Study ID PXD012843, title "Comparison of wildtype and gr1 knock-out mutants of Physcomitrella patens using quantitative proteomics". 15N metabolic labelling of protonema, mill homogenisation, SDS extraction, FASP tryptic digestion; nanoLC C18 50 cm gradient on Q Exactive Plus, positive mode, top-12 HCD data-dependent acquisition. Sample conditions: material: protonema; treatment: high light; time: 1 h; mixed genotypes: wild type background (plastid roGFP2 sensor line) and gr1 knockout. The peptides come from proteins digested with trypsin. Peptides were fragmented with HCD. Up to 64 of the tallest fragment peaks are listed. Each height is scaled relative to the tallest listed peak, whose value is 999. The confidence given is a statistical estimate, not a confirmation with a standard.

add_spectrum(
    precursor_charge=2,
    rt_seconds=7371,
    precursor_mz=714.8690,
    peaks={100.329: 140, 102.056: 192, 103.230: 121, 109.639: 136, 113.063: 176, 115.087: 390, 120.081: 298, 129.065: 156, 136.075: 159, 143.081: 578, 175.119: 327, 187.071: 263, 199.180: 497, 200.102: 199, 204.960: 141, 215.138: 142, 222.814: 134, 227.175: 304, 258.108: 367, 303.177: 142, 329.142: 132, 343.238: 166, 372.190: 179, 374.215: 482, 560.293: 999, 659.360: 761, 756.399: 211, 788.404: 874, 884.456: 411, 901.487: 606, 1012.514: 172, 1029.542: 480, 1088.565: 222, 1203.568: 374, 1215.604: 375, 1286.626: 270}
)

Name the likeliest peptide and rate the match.
AAAGEQLEVWAQR
Confidence: 99%

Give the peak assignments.
ion	m/z
y4	560.293
y6	788.404
y5	659.360
y7	901.487
b2	143.081
y3	374.215
y8	1029.542
y7-17	884.456
a2	115.087
y10	1215.604
int. EQ	258.108
y1	175.119
int. GE	187.071
int. AQ	200.102
immonium E	102.056
y8-17	1012.514
int. AG	129.065
y2	303.177
int. AAGE	329.142

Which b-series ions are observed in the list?
b2.

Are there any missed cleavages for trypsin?
None.